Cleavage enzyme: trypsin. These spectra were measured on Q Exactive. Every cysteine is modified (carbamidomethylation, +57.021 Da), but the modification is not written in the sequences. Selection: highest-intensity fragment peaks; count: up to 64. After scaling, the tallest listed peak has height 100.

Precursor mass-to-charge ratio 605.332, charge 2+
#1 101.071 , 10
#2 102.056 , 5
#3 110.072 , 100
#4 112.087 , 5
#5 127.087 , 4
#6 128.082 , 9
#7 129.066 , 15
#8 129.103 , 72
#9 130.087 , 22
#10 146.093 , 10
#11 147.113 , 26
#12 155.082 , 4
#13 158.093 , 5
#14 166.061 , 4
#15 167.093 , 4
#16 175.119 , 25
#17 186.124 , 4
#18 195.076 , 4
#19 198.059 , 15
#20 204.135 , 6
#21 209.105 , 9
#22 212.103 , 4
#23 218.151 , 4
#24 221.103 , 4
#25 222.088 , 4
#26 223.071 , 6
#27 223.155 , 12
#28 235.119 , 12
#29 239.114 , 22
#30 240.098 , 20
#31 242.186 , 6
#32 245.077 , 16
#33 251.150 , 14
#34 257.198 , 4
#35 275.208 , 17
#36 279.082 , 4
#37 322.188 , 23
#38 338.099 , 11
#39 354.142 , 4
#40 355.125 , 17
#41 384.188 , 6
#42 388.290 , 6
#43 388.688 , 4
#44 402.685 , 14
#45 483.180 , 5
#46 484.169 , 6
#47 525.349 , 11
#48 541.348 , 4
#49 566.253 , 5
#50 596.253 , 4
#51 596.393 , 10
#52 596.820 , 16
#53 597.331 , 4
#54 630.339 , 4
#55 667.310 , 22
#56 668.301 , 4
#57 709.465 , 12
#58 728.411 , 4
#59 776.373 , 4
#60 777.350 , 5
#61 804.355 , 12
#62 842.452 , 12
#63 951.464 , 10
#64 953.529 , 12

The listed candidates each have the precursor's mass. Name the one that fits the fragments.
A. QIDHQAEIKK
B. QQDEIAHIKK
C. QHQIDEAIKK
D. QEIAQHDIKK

QQDEIAHIKK, choice B. The matched b and y ions number 3 for A, 7 for B, 3 for C and 3 for D.

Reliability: 99%
Marked peaks:
147.113 → y1 +K
275.208 → y2 +K
388.290 → y3 +I
525.349 → y4 +H
596.393 → y5 +A
709.465 → y6 +I
953.529 → y8 +DE
129.103 → y1-H2O
130.087 → y1-NH3
257.198 → y2-H2O
239.114 → b2-H2O
240.098 → b2-NH3
354.142 → b3-H2O
355.125 → b3-NH3
483.180 → b4-H2O
484.169 → b4-NH3
667.310 → b6-H2O
668.301 → b6-NH3
804.355 → b7-H2O
402.685 → b7-H2O^2
101.071 → a1
596.820 → prec-NH3^2
223.155 → internal HI-CO
242.186 → internal IK
245.077 → internal DE
251.150 → internal HI
322.188 → internal IAH
102.056 → immonium E
110.072 → immonium H